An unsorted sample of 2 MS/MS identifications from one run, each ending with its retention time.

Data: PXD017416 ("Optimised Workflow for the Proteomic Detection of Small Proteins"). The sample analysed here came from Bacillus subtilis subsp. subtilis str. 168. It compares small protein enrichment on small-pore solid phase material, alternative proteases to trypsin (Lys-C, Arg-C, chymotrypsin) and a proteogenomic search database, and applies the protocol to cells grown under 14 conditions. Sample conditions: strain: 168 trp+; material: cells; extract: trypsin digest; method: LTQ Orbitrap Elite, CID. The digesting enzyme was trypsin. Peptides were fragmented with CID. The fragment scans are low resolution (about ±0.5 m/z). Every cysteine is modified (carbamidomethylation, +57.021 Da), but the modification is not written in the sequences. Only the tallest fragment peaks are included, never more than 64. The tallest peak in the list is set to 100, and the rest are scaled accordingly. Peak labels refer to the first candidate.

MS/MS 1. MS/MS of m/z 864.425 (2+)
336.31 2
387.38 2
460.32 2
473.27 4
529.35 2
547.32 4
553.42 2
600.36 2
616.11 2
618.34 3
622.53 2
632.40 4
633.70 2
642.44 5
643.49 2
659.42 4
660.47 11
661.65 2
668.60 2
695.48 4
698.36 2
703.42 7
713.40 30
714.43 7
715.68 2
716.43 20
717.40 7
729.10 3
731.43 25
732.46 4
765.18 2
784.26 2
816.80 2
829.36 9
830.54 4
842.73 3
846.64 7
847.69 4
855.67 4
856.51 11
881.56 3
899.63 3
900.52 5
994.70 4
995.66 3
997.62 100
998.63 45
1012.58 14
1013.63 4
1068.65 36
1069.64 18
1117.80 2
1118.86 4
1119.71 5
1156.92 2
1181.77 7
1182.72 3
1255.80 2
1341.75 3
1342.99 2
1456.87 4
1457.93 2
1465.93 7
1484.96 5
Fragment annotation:
336.31 → y(3)
473.27 → y(4)
659.42 → y(6)
716.43 → y(7)
829.36 → y(8)
900.52 → y(9)
997.62 → y(10)
1068.65 → y(11)
1181.77 → y(12)
1341.75 → y(13)
1456.87 → y(14)
729.10 → y(14)²⁺
387.38 → b(4)
547.32 → b(5)
660.47 → b(6)
731.43 → b(7)
899.63 → b(9)
1012.58 → b(10)
1069.64 → b(11)
1255.80 → b(13)
698.36 → y(7)-H2O
529.35 → b(5)-H2O
713.40 → b(7)-H2O
881.56 → b(9)-H2O
994.70 → b(10)-H2O
632.40 → a(6)
703.42 → a(7)
855.67 → p-H2O²⁺
661.65 → b(6) 13C
717.40 → y(7) 13C
732.46 → b(7) 13C
830.54 → y(8) 13C
995.66 → b(10)-H2O 13C
998.63 → y(10) 13C
1013.63 → b(10) 13C
1182.72 → y(12) 13C
1457.93 → y(14) 13C
Leading candidate: TGIDCLAPALGSVHGPY
ID confidence: 99%
Lower-ranked matches: none
tR = 112.3 min

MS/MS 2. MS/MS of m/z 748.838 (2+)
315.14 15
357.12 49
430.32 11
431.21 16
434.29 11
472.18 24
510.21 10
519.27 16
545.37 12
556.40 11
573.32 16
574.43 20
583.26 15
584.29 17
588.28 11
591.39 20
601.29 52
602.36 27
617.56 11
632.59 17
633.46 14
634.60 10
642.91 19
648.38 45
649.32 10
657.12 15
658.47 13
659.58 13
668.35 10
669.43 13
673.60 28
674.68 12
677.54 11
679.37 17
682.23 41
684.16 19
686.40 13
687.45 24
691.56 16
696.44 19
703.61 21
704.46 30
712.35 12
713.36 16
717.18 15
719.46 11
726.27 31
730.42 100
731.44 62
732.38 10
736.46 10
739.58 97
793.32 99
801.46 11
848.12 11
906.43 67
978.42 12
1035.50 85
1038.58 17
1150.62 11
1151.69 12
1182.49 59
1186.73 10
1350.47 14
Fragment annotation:
519.27 → y(4)
679.37 → y(5)
793.32 → y(6)
906.43 → y(7)
1035.50 → y(8)
1182.49 → y(9)
648.38 → y(10)²⁺
315.14 → b(3)
591.39 → b(5)
704.46 → b(6)
978.42 → b(8)
573.32 → b(5)-H2O
686.40 → b(6)-H2O
687.45 → b(6)-NH3
801.46 → b(7)-NH3
434.29 → a(4)
739.58 → p-H2O²⁺
Leading candidate: SNLFEINCNEEK
ID confidence: 99%
Lower-ranked matches: none
tR = 72.0 min